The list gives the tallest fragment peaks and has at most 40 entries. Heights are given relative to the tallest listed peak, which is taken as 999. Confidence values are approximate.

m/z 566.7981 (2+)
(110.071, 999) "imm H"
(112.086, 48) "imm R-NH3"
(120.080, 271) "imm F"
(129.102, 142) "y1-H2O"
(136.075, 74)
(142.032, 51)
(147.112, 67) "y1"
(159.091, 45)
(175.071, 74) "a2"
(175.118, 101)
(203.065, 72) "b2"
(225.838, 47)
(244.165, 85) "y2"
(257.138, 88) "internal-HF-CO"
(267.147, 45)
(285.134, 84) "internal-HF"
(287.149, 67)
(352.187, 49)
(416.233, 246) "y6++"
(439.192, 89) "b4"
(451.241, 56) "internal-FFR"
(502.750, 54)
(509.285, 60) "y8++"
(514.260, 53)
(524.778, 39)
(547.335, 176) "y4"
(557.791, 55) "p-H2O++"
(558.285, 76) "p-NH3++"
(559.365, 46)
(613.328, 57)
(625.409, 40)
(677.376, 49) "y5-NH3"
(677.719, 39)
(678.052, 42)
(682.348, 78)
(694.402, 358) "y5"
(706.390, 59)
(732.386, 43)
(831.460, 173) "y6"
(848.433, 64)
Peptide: DSVHFFRPK
Match probability: 99%
Modified residues: none | Error: -0.8 ppm | Matched intensity: 75% | Bond coverage: 7 of 8 | Protein: Histone acetyltransferase p300 (EP300, Q09472) | Protein positions: 1399-1407 | Precursor neutral mass: 1131.582 Da

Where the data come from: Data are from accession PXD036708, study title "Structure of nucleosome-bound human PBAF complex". The material is from Homo sapiens. Sample details: strain: Expi293F; material: purified recombinant PBAF complex bound to acetylated nucleosome; treatment: DSS cross-linking with ADP-BeF3. For digestion, trypsin was used. Instrument: Q Exactive; fragmentation: HCD.